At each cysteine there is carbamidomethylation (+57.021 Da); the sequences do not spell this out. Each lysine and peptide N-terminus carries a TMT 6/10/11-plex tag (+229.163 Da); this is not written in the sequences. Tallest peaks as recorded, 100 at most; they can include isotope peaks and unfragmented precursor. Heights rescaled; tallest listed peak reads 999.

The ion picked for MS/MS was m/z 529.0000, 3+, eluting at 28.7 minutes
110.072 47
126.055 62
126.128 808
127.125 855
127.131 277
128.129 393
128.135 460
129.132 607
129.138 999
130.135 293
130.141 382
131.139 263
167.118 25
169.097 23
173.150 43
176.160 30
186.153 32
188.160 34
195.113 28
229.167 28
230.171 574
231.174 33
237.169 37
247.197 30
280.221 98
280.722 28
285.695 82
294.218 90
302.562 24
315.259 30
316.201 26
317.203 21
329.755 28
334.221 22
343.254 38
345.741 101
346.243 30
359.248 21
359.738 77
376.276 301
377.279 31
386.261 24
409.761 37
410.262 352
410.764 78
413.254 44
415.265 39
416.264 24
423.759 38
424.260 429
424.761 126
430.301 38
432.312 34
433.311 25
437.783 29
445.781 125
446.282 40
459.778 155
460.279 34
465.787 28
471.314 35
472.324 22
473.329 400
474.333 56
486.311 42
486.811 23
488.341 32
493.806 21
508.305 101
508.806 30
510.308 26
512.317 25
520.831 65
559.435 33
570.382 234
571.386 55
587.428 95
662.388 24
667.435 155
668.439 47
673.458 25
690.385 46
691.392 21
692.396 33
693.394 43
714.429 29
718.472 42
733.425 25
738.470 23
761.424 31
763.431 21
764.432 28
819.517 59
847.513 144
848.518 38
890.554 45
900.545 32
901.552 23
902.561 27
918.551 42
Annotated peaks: reporter at 126.128; reporter at 127.125; reporter at 127.131; reporter at 128.129; reporter at 128.135; reporter at 129.132; reporter at 129.138; reporter at 130.135; reporter at 130.141; reporter at 131.139; internal PP-CO at 167.118; internal AP at 169.097; internal PP at 195.113; whole tag at 230.171; whole tag 13C at 231.174; y2++ at 237.169; y3++ at 285.695; b1++ at 294.218; y4++ at 334.221; y1-NH3+ at 359.248; b2++ at 359.738; y1+ at 376.276; y1+ 13C at 377.279; b3++ at 424.260; b3++ 13C at 424.761; b4++ at 459.778; b4++ 13C at 460.279; y2+ at 473.329; y2+ 13C at 474.333; b5++ at 508.305; b5++ 13C at 508.806; a1+ at 559.435; y3+ at 570.382; y3+ 13C at 571.386; b1+ at 587.428; y4+ at 667.435; y4+ 13C at 668.439; b2+ at 718.472; y5+ at 738.470; a3+ at 819.517; b3+ at 847.513; b3+ 13C at 848.518; a4+ at 890.554; b4-H2O+ at 900.545; b4-H2O+ 13C at 901.552; b4+ at 918.551
First choice: KMEAPPPK
Conf.: near certain
Modified residues: only the fixed ones
Calculated mass: 1583.9678 Da
Precursor error: +6.6 ppm
Bonds covered: 7 of 7
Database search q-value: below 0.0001
Source protein: Titin (Ttn, A2ASS6)
Residues: 10984-10991
Species: Mus musculus
Precursor neutral mass: 1583.978 Da
Stretches of unproven order: none

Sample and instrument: The sample comes from Mus musculus. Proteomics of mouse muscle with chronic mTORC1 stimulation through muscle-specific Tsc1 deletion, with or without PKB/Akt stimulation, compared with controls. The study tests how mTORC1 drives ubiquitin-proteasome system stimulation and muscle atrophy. The sample: material: skeletal muscle. Proteolytic enzyme: trypsin. Instrument = Q Exactive HF.